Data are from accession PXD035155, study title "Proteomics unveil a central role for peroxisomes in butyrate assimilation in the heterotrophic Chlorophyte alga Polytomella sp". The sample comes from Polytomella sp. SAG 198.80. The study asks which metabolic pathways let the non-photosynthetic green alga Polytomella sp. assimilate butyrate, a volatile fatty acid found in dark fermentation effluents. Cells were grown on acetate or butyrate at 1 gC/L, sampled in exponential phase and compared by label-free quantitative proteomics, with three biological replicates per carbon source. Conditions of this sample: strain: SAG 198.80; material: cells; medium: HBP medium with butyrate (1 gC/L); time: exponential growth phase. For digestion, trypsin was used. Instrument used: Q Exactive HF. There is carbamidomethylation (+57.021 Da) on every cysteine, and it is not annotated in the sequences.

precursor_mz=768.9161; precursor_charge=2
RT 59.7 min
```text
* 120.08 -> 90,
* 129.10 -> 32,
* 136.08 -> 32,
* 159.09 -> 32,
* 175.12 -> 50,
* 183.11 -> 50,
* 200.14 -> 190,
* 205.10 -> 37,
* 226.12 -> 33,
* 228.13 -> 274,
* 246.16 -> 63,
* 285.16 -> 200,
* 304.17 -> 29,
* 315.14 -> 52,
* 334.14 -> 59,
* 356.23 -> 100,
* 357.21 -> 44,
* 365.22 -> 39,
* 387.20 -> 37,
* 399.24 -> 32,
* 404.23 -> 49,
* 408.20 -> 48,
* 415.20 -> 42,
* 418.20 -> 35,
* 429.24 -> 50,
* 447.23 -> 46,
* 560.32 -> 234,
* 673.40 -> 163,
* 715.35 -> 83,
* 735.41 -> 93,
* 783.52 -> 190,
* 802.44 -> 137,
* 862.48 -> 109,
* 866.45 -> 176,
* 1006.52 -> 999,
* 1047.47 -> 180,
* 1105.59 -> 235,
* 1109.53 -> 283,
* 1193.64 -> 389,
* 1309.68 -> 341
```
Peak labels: y8 = 1006.52 | y11 = 1309.68 | b2 = 228.13 | y9 = 1105.59 | y4 = 560.32 | b3 = 285.16 | a2 = 200.14 | y5 = 673.40 | y6 = 802.44 | y3-H2O = 356.23 | imm F = 120.08 | int. GFE = 334.14 | int. WQ = 315.14 | y3-NH3 = 357.21 | b4-NH3 = 415.20 | int. GF = 205.10 | y1-H2O = 129.10 | imm W = 159.09
Likeliest peptide: NLGFVGFELWQVK, 99%
PTMs: none; Error: +2.6 ppm; Matched intensity: 61%; Bonds covered: 7 of 12; Protein match: Calreticulin (PPAR00522_LOCUS11289, A0A7S0YGD2); Location: 310-322